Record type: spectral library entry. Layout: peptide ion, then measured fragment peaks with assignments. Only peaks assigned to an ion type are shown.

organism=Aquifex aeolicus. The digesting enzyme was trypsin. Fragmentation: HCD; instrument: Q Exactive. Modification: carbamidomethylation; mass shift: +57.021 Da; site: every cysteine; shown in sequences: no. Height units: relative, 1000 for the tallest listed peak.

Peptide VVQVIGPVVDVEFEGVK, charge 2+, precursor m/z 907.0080
171.149 = 109 <a2> | 185.165 = 23 <VI-CO internal> | 199.144 = 172 <b2> | 200.139 = 117 <VQ-CO internal> | 213.160 = 37 <VI internal> | 228.134 = 244 <VQ internal> | 296.196 = 29 <PVV internal> | 299.208 = 21 <a3> | 303.202 = 27 <y3> | 327.202 = 1000 <b3> |
341.218 = 69 <QVI internal> | 411.225 = 32 <PVVD internal> | 426.271 = 409 <b4> | 432.244 = 29 <y4> | 440.286 = 79 <VQVI internal> | 511.360 = 24 <a5> | 539.353 = 65 <b5> | 579.312 = 98 <y5> | 596.375 = 38 <b6> | 609.324 = 27 <y11++> |
708.355 = 84 <y6> | 798.935 = 33 <y15-H2O++> | 799.438 = 37 <y15-H2O++ 13C> | 807.425 = 102 <y7> | 922.451 = 110 <y8> | 1021.520 = 104 <y9> | 1217.641 = 441 <y11> | 1256.657 = 23 <y12-H2O> | 1274.662 = 801 <y12> | 1387.747 = 369 <y13> |
1486.816 = 116 <y14>
ID confidence: very strong, 99%